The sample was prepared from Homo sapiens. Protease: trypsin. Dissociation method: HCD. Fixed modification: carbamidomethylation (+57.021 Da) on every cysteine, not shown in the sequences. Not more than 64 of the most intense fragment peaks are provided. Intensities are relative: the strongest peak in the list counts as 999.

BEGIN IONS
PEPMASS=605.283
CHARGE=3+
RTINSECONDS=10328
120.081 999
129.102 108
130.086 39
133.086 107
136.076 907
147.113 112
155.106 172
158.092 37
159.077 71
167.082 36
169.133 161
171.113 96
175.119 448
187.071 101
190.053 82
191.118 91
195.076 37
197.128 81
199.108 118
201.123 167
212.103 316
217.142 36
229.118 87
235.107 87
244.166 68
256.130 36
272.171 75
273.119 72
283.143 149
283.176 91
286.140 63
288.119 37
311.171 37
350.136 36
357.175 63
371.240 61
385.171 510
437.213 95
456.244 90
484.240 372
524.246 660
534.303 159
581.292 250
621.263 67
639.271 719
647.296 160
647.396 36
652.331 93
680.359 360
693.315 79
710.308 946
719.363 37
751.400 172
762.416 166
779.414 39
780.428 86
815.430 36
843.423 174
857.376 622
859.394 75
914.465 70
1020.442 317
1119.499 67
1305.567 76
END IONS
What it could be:
1) [Carbamyl]-APVPTGEVYFADSFDR 0.99
Modified residues: carbamylation on the N-terminus; Calculated mass: 1812.8319 Da; Share of listed intensity explained: 74%; Observed mass: 1812.827 Da; Order not shown by the fragments: A1-P2, P4-T5, G6-E7, F14-D15
Fragment assignments: 120.08 [imm F]; 136.08 [imm Y]; 158.09 [y1-NH3]; 159.08 [internal TG]; 169.13 [internal PV-CO]; 171.11 [internal PT-CO]; 175.12 [y1]; 187.07 [internal GE]; 197.13 [internal PV]; 199.11 [internal PT]; 201.12 [internal EV-CO]; 212.10 [b2]; 229.12 [internal EV]; 235.11 [internal SF]; 256.13 [internal PTG]; 273.12 [y2-NH3]; 283.18 [a3]; 286.14 [internal GEV]; 288.12 [internal TGE]; 311.17 [b3]; 350.14 [internal DSF]; 385.17 [internal PTGE]; 437.21 [y3]; 484.24 [internal PTGEV]; 524.25 [y4]; 581.29 [internal PVPTGE]; 621.26 [y5-H2O]; 639.27 [y5]; 710.31 [y6]; 857.38 [y7]; 1020.44 [y8]; 1119.50 [y9]; 1305.57 [y11]